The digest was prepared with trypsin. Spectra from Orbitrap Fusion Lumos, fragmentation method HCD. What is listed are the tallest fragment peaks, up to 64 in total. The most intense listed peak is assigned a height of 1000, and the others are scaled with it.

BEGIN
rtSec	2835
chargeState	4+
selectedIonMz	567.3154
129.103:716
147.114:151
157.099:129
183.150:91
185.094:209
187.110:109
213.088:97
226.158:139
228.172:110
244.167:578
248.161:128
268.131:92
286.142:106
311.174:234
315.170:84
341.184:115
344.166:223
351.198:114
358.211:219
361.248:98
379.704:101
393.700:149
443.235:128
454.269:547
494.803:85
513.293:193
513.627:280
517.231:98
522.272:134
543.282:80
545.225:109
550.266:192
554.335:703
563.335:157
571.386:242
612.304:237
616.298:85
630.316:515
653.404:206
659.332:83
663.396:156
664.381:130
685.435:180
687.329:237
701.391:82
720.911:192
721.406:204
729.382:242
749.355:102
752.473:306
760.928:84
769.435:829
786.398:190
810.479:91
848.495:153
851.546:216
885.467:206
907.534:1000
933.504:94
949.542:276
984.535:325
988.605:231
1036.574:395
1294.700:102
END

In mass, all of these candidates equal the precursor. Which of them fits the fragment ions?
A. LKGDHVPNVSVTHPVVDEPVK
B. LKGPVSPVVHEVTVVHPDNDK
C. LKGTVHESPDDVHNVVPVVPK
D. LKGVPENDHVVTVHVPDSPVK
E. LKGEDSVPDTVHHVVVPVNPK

LKGEDSVPDTVHHVVVPVNPK (E). Totals of matched b and y ions: 1 for A, 1 for B, 5 for C, 1 for D and 17 for E.

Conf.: 0.99
Annotated peaks: 129.103 (y1-H2O), 147.114 (y1), 226.158 (y2-H2O), 244.167 (y2), 311.174 (internal PVN), 315.170 (internal KGE), 341.184 (y3-NH3), 358.211 (y3), 494.803 (y9²⁺), 513.293 (y14³⁺), 513.627 (y14³⁺+i), 543.282 (b5), 550.266 (internal PDTVH), 554.335 (y5), 563.335 (y10²⁺), 612.304 (b6-H2O), 630.316 (b6), 653.404 (y6), 663.396 (y12²⁺), 687.329 (internal PDTVHH), 701.391 (a7), 720.911 (y13²⁺), 721.406 (y13²⁺+i), 729.382 (b7), 752.473 (y7), 760.928 (y14-NH3²⁺), 769.435 (y14²⁺), 851.546 (y8), 988.605 (y9)